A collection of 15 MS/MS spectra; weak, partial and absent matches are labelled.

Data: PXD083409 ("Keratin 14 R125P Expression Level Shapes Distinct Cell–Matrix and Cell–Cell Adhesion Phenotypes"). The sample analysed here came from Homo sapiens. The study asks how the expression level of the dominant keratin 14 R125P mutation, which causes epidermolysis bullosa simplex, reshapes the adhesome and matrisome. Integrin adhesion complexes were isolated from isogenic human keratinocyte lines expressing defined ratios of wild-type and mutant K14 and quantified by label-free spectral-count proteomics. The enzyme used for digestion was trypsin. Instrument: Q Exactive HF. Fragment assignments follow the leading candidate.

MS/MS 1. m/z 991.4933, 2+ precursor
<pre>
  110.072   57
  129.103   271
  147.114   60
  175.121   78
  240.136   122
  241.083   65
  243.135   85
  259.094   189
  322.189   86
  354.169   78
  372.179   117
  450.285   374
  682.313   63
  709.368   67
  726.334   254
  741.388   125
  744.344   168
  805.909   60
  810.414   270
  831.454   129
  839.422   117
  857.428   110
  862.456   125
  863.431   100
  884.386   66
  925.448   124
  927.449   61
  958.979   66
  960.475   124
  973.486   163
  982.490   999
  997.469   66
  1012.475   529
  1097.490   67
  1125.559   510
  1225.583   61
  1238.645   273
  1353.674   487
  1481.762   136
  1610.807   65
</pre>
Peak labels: 147.114 y1 | 450.285 y3 | 709.368 y6 | 810.414 y7 | 925.448 y8 | 1012.475 y9 | 1125.559 y10 | 1238.645 y11 | 1353.674 y12 | 1481.762 y13 | 741.388 y13 2+ | 1610.807 y14 | 805.909 y14 2+ | 862.456 y15 2+ | 259.094 b2 | 372.179 b3 | 744.344 b6 | 857.428 b7 | 129.103 y1-H2O | 241.083 b2-H2O | 354.169 b3-H2O | 726.334 b6-H2O | 839.422 b7-H2O | 982.490 precursor-H2O 2+ | 243.135 internal-LE
Proposed peptides: {"[Acetyl]-TDLEKDIISDTSGDFRK": "85%"}
Formula: C84H136N22O33 | Calculated monoisotopic mass: 1980.9640 Da | Precursor error: +4.1 ppm | Cleavages seen: 12 of 16 | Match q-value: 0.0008

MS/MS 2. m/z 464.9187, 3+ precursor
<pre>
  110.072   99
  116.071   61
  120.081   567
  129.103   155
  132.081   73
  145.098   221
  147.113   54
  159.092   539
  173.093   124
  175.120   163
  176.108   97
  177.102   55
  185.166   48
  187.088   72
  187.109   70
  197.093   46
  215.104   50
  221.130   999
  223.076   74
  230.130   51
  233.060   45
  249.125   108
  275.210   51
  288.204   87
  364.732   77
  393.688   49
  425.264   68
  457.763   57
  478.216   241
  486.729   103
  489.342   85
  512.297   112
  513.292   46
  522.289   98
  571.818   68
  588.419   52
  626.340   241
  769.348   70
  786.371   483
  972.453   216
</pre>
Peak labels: 147.113 y1 | 275.210 y2 | 489.342 y4 | 215.104 b2 | 129.103 y1-H2O | 197.093 b2-H2O | 116.071 a1 | 187.109 a2 | 120.081 immonium F
Proposed peptides: {"[Acetyl]-TAAENEFVTLKK": "35%"}

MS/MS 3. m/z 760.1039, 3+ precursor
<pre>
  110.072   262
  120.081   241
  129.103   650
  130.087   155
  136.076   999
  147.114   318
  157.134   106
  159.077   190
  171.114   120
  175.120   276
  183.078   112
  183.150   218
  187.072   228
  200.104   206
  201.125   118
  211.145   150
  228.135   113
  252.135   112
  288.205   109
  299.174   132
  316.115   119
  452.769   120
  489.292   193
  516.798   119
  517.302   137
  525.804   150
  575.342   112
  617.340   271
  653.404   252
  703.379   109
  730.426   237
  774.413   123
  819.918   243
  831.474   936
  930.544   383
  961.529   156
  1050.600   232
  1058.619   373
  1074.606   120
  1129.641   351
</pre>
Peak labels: nothing assigned
Proposed peptides: none found

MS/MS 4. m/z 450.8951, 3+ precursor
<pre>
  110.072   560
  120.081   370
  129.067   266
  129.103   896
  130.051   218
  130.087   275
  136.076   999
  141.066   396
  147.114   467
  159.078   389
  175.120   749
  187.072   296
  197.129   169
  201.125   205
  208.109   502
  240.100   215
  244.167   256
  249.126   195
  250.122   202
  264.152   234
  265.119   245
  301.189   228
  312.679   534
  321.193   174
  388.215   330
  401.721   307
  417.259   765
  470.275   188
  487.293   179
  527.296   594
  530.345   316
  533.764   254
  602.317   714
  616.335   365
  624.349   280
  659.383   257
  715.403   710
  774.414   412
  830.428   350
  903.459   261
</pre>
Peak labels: 175.120 y1 | 417.259 y3 | 530.345 y4 | 659.383 y5 | 774.414 y6 | 903.459 y7 | 533.764 y8 2+ | 321.193 y5-H2O 2+ | 129.067 a1 | 136.076 immonium Y
Proposed peptides: {"[Acetyl]-NKYEDEINKR": "80%", "NK[Acetyl]YEDEINKR": "5%"}
The fragments leave the site open.

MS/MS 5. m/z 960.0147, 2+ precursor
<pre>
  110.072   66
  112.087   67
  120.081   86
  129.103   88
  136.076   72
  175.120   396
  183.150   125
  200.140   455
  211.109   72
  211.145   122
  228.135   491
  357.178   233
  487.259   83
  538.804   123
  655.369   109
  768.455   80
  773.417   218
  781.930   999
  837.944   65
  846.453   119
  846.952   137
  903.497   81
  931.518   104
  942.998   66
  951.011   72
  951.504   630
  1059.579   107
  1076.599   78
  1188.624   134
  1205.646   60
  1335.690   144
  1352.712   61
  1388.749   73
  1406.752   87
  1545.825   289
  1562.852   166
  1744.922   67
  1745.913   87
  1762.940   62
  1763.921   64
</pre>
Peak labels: 175.120 y1 | 1076.599 y8 | 538.804 y8 2+ | 1205.646 y9 | 1352.712 y10 | 1562.852 y12 | 781.930 y12 2+ | 846.453 y13 2+ | 228.135 b2 | 357.178 b3 | 1744.922 b14 | 655.369 y5-NH3 | 768.455 y6-NH3 | 931.518 y7-NH3 | 1059.579 y8-NH3 | 1188.624 y9-NH3 | 1335.690 y10-NH3 | 1545.825 y12-NH3 | 773.417 y12-NH3 2+ | 837.944 y13-NH3 2+ | 211.109 b2-NH3 | 200.140 a2 | 951.011 precursor-H2O 2+ | 951.504 precursor-NH3 2+ | 183.150 internal-PL-CO | 211.145 internal-PL | 487.259 internal-EPLF | 112.087 immonium R-NH3 | 120.081 immonium F | 136.076 immonium Y | 846.952 y13 2+ iso1 | 1745.913 b14 iso1
Proposed peptides: {"NLEPLFEQYINNLRR": "90%"}
Formula: C86H135N25O25 | Calculated monoisotopic mass: 1918.0061 Da | Precursor error: +4.6 ppm | Cleavages seen: 6 of 14 | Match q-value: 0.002

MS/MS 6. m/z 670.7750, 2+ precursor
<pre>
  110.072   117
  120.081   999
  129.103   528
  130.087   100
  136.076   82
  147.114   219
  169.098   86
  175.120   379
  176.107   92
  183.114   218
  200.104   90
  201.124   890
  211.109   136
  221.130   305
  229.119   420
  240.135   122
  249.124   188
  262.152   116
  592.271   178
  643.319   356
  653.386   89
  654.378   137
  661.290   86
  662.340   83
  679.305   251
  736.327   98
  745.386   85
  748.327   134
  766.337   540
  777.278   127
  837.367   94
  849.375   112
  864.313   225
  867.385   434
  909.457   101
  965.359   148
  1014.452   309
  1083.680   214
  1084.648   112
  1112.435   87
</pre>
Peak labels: 175.120 y1 | 262.152 y2 | 777.278 y7 | 864.313 y8 | 965.359 y9 | 1112.435 y10 | 229.119 b2 | 592.271 y6-H3PO4 | 679.305 y7-H3PO4 | 766.337 y8-H3PO4 | 867.385 y9-H3PO4 | 1014.452 y10-H3PO4 | 211.109 b2-H2O | 201.124 a2 | 221.130 internal-FT-CO | 249.124 internal-FT | 120.081 immonium F
Proposed peptides: {"EVFTSSSS[Phospho]SSSR": "30%", "EVFTSSS[Phospho]SSSSR": "25%", "EVFTSSSSS[Phospho]SSR": "20%", "EVFTSSSSSS[Phospho]SR": "15%"}
The fragments leave the site open.
Protein match: Keratin, type I cytoskeletal 16 (KRT16, P08779)

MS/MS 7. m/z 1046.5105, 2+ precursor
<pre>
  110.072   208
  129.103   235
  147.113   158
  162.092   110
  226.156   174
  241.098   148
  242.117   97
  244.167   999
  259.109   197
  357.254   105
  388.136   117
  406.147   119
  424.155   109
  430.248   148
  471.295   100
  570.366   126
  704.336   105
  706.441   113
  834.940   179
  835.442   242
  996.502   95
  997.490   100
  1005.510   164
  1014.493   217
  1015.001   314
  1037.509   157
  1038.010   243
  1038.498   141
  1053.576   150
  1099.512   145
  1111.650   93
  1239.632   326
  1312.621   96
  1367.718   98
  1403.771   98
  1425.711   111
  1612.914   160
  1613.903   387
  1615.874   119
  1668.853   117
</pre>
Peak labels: 147.113 y1 | 244.167 y2 | 357.254 y3 | 471.295 y4 | 570.366 y5 | 1053.576 y10 | 1239.632 y12 | 1367.718 y13 | 1668.853 y16 | 834.940 y16 2+ | 424.155 b3 | 129.103 y1-H2O | 226.156 y2-H2O | 259.109 b2-H2O | 406.147 b3-H2O | 162.092 a1 | 1037.509 precursor-H2O 2+ | 1038.010 precursor-NH3 2+ | 430.248 internal-PGFK | 835.442 y16 2+ iso1
Proposed peptides: {"[Acetyl]-FSM[Oxidation]PGFKGEGPDVDVNLPK": "90%"}
Formula: C94H142N22O30S | Calculated monoisotopic mass: 2090.9983 Da | Precursor error: +3.9 ppm | Cleavages seen: 9 of 18 | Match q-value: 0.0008 | Protein match: Neuroblast differentiation-associated protein AHNAK (AHNAK, Q09666)

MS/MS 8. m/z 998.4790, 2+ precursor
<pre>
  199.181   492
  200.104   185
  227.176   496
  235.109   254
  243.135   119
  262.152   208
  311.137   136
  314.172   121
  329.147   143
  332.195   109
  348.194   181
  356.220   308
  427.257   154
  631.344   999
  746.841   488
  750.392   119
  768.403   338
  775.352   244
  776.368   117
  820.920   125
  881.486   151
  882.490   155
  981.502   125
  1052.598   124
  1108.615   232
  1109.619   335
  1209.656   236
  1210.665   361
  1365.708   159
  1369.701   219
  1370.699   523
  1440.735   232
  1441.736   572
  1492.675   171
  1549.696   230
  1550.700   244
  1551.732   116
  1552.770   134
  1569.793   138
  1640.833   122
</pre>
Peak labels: nothing assigned
Proposed peptides: no peptide assigned

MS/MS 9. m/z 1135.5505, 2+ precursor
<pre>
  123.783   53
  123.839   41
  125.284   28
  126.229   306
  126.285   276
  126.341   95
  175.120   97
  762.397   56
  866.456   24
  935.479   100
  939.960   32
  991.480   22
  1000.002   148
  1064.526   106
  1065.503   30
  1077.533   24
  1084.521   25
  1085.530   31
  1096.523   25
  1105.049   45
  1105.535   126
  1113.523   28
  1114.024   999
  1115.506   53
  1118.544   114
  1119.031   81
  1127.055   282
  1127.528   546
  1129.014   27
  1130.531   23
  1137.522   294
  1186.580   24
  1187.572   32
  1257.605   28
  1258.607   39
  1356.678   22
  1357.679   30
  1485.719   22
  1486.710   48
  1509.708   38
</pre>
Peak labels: 175.120 y1 | 762.397 y6 | 1186.580 y10 | 1257.605 y11 | 1356.678 y12 | 1485.719 y13 | 1258.607 y11 iso1 | 1357.679 y12 iso1
Proposed peptides: {"[Acetyl]-TEELNREVAGHTEQLQMSR": "40%"}

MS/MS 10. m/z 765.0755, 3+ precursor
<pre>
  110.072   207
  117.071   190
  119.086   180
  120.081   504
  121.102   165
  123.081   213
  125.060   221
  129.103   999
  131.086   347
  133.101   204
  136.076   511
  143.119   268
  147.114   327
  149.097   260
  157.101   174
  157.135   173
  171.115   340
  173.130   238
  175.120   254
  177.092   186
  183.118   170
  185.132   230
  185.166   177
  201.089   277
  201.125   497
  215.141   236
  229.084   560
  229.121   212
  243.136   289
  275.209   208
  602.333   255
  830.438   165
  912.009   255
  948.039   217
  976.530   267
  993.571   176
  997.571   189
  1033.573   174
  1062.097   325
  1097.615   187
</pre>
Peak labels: 147.114 y1 | 275.209 y2 | 993.571 y8 | 912.009 y15 2+ | 976.530 y16 2+ | 229.084 b2 | 129.103 y1-H2O | 201.089 a2 | 136.076 immonium Y
Proposed peptides: {"[Acetyl]-ADLEMQIESLKEELAYLKK": "30%"}

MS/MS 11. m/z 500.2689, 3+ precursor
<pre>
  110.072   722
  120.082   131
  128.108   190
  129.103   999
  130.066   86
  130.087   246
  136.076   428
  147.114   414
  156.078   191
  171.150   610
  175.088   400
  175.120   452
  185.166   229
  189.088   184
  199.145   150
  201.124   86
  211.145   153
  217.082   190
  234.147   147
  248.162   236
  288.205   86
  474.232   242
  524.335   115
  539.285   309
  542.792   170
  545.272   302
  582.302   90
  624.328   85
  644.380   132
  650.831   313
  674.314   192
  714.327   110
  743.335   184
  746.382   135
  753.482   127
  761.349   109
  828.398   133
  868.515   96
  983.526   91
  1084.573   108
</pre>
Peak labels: 156.078 y1 | 524.335 y4 | 753.482 y6 | 868.515 y7 | 983.526 y8 | 1084.573 y9 | 542.792 y9 2+ | 650.831 y11 2+ | 199.145 b2 | 171.150 a2 | 110.072 immonium H
Proposed peptides: {"VVSETN[Deamidated]DTKVLRH": "98%"}
Formula: C63H107N19O23 | Calculated monoisotopic mass: 1497.7787 Da | Precursor error: +4.1 ppm | Cleavages seen: 7 of 12 | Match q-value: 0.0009 | Protein match: Keratin, type I cytoskeletal 18 (KRT18, P05783)

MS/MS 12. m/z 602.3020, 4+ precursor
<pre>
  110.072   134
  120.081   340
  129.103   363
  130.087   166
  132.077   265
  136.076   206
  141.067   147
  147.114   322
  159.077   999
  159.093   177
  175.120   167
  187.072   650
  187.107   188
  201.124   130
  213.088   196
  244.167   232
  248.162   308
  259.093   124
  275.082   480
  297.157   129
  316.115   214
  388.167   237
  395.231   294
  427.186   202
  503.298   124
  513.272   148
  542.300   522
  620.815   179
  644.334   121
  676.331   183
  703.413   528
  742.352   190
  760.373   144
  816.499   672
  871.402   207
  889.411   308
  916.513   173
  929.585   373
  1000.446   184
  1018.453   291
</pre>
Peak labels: 147.114 y1 | 244.167 y2 | 620.815 y10 2+ | 513.272 b5 | 129.103 y1-H2O | 130.087 y1-NH3 | 676.331 y11-NH3 2+ | 187.107 a2 | 110.072 immonium H | 159.093 immonium W
Proposed peptides: {"VDINAPDVDVQGPDW[Oxidation]HLKM[Oxidation]PK": "15%", "VDINAPDVDVQGP[Oxidation]DW[Oxidation]HLKMPK": "10%", "VDINAPDVDVQGPDW[Oxidation]H[Oxidation]LKMPK": "5%"}
The fragments leave the site open.

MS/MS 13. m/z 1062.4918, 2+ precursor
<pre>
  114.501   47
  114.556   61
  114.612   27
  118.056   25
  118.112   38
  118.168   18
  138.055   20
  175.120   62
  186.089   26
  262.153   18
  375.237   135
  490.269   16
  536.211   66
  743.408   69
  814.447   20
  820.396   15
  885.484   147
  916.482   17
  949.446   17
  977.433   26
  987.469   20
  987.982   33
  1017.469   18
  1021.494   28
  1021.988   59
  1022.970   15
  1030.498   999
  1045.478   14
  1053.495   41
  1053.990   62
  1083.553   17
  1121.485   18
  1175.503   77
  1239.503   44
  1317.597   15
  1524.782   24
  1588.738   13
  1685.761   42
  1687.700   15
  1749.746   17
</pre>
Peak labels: 175.120 y1 | 262.153 y2 | 375.237 y3 | 490.269 y4 | 743.408 y7 | 814.447 y8 | 885.484 y9 | 186.089 b2 | 536.211 b6 | 977.433 b10 | 1239.503 b12 | 1749.746 b18 | 1083.553 y11-CH4SO | 1524.782 y15-CH4SO | 1175.503 b12-CH4SO | 949.446 a10 | 1030.498 precursor-CH4SO 2+ | 1053.495 precursor-H2O 2+ | 1053.990 precursor-H2O 2+ iso1
Proposed peptides: {"GQVGGDVNVEM[Oxidation]DAAPGVDLSR with a sodium ion in place of a proton (+21.982 Da) (unlocalised)": "90%"}
Protein match: Keratin, type I cytoskeletal 14 (KRT14, P02533)

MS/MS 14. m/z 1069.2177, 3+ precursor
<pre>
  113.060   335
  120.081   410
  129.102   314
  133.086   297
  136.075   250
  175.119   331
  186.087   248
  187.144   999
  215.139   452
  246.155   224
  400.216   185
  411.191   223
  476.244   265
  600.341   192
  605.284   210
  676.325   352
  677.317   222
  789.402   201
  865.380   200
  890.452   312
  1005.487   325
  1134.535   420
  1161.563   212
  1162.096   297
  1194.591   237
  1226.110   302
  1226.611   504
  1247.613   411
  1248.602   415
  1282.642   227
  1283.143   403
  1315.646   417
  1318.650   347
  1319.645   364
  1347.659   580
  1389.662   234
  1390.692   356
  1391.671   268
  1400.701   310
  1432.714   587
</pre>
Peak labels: 175.119 y1 | 246.155 y2 | 476.244 y4 | 605.284 y5 | 676.325 y6 | 789.402 y7 | 890.452 y8 | 1005.487 y9 | 1134.535 y10 | 1247.613 y11 | 1318.650 y12 | 1389.662 y13 | 1161.563 y21 2+ | 1226.110 y22 2+ | 1282.642 y23 2+ | 215.139 b2 | 400.216 b4 | 187.144 a2 | 186.087 internal-QG | 1226.611 y22 2+ iso1 | 1283.143 y23 2+ iso1 | 1319.645 y12 iso1
Proposed peptides: {"TLQGLEIELQ[Deamidated]SQLSM[Oxidation]KAALEDTLAETEAR": "45%", "TLQGLEIELQSQ[Deamidated]LSM[Oxidation]KAALEDTLAETEAR": "45%"}
The fragments leave the site open.
Protein match: Keratin, type I cytoskeletal 19 (KRT19, P08727)

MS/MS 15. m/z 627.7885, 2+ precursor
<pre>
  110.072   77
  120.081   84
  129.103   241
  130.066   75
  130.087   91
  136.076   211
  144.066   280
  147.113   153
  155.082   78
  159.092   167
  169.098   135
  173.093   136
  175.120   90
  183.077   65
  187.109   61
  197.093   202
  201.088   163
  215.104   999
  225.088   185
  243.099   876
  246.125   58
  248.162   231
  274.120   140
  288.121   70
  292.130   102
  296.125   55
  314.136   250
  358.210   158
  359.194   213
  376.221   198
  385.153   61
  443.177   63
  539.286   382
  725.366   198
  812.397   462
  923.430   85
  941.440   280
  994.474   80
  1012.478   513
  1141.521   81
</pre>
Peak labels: 147.113 y1 | 248.162 y2 | 376.221 y3 | 539.286 y4 | 725.366 y5 | 812.397 y6 | 941.440 y7 | 1012.478 y8 | 1141.521 y9 | 243.099 b2 | 314.136 b3 | 443.177 b4 | 129.103 y1-H2O | 130.087 y1-NH3 | 358.210 y3-H2O | 359.194 y3-NH3 | 923.430 y7-H2O | 994.474 y8-H2O | 225.088 b2-H2O | 296.125 b3-H2O | 215.104 a2 | 173.093 internal-EA-CO | 183.077 internal-EA-H2O | 201.088 internal-EA | 246.125 internal-SW-CO | 274.120 internal-SW | 288.121 internal-AES | 292.130 internal-YQ | 136.076 immonium Y | 159.092 immonium W
Proposed peptides: {"[Acetyl]-AEAESWYQTK": "80%"}